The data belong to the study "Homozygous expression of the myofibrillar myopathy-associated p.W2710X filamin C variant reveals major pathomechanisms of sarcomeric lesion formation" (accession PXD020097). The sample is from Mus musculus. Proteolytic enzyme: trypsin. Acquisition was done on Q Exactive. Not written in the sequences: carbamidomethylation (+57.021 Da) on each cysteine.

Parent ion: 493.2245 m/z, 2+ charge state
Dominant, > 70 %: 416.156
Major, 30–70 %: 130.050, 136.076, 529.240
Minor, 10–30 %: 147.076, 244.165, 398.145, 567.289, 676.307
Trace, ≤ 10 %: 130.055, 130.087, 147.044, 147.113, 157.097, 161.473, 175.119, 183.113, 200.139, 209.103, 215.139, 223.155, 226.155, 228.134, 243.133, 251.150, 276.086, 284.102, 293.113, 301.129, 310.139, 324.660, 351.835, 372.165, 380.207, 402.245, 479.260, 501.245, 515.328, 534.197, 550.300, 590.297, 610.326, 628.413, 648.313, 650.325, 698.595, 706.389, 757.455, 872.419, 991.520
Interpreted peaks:
147.076	y1 +Q
310.139	y2 +Y
416.156	b3 +DYH
529.240	b4 +I
676.307	b5 +F
130.050	y1-NH3
293.113	y2-NH3
398.145	b3-H2O
501.245	a4
648.313	a5
223.155	HI-CO internal
251.150	HI internal
301.129	YH internal
136.076	imm. Y
Match: DYHIFYQ 90%
PTMs: none; Molecular formula: C48H60N10O13; Precursor mass error: +0.3 ppm; Bond coverage: 4 of 6; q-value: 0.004; Source protein: Myosin-7 (Myh7, Q91Z83); Position in protein: 282-288; Precursor neutral mass: 984.434 Da; Specificity: one end was not made by the enzyme